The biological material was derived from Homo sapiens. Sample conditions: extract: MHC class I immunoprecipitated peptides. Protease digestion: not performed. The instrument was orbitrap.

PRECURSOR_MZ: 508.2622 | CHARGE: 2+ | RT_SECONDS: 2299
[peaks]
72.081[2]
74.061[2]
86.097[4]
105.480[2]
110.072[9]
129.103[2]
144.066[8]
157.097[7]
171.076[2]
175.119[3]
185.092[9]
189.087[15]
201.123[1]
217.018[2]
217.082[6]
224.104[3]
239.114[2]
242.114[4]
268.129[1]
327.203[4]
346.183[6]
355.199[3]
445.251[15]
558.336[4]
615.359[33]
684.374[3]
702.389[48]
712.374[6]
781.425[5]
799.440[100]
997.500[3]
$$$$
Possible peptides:
1. DTPSGLVNGR 99%
Formula: C41H70N14O16; Calculated mass: 1014.5094 Da; Mass error: +0.4 ppm; Matched intensity: 88%; Backbone bonds with an ion: 7 of 9; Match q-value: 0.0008; Taxon: Homo sapiens
Fragment matches: {"175.119": "y1", "346.183": "y3", "445.251": "y4", "558.336": "y5", "615.359": "y6", "702.389": "y7", "799.440": "y8", "217.082": "b2", "684.374": "y7-H2O", "781.425": "y8-H2O", "189.087": "a2", "157.097": "int(PS-CO)", "185.092": "int(PS)", "224.104": "int(PSG-H2O)", "242.114": "int(PSG)", "327.203": "int(LVN)", "355.199": "int(PSGL)", "72.081": "imm V", "74.061": "imm T", "86.097": "imm L/I"}